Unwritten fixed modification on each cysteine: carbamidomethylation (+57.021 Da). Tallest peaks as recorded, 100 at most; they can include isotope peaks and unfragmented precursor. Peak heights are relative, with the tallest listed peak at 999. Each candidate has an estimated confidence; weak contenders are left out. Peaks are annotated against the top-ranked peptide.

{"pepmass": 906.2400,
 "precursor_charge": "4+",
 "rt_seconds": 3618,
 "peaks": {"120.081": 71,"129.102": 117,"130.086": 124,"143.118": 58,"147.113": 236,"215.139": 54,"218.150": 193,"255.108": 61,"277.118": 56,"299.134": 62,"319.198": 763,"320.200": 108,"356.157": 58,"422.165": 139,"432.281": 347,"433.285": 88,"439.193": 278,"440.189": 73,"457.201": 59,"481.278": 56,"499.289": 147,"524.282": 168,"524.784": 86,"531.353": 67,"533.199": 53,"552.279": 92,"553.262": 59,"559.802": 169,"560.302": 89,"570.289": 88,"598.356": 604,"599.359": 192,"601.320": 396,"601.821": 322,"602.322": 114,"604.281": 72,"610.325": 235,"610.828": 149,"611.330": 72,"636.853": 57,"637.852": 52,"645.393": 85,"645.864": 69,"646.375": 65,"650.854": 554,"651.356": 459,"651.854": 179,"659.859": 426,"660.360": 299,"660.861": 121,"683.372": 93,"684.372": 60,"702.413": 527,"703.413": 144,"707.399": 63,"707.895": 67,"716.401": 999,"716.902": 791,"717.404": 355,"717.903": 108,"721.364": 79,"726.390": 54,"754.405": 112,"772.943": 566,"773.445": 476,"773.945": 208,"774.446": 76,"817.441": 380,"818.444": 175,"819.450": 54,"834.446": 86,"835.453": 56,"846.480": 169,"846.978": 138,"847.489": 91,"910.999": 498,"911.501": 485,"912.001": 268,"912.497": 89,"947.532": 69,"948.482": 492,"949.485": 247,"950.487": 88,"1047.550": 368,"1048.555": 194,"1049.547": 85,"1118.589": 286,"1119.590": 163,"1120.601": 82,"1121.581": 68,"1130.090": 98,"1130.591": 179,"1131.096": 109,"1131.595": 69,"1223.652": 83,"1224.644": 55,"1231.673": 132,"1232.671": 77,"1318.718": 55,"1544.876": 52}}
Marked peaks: 147.113 [y1 +K]; 218.150 [y2 +A]; 319.198 [y3 +T]; 432.281 [y4 +I]; 531.353 [y5 +V]; 645.393 [y6 +N]; 702.413 [y7 +G]; 817.441 [y8 +D]; 948.482 [y9 +M]; 1047.550 [y10 +V]; 524.282 [y10^2+]; 1118.589 [y11 +A]; 559.802 [y11^2+]; 1231.673 [y12 +L]; 129.102 [y1-H2O]; 130.086 [y1-NH3]; 707.895 [b14-H2O^2+]; 1130.591 [b22-H2O^2+]; 299.134 [internal PSN]; 356.157 [internal PSNG]; 457.201 [internal PSNGT]; 570.289 [internal PSNGTL]; 120.081 [Imm-F]; 320.200 [y3 isotope]; 433.285 [y4 isotope]; 524.784 [y10^2+ isotope]; 560.302 [y11^2+ isotope]; 703.413 [y7 isotope]; 818.444 [y8 isotope]; 819.450 [y8 2nd isotope]; 949.485 [y9 isotope]; 950.487 [y9 2nd isotope]; 1048.555 [y10 isotope]; 1119.590 [y11 isotope]; 1120.601 [y11 2nd isotope]; 1131.096 [b22-H2O^2+ isotope]; 1131.595 [b22-H2O^2+ 2nd isotope]; 1232.671 [y12 isotope]
Top candidate: (ac)-GITSVVPSHQATVLLFEPSNGTLLAVMDGNVITAK
Conf.: 0.90
Chemical formula: C161H265N41O51S
Monoisotopic mass: 3620.9124 Da
Mass error: +5.1 ppm
Bonds covered: 12 of 34
From protein: Ketimine reductase mu-crystallin (CRYM, Q14894)
Location: 84-118
Protein's organism: Homo sapiens
Residues whose order the peaks leave open: G1-L23

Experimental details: This one is from Homo sapiens. Proteins were subjected to digestion with trypsin. Frag. method: HCD.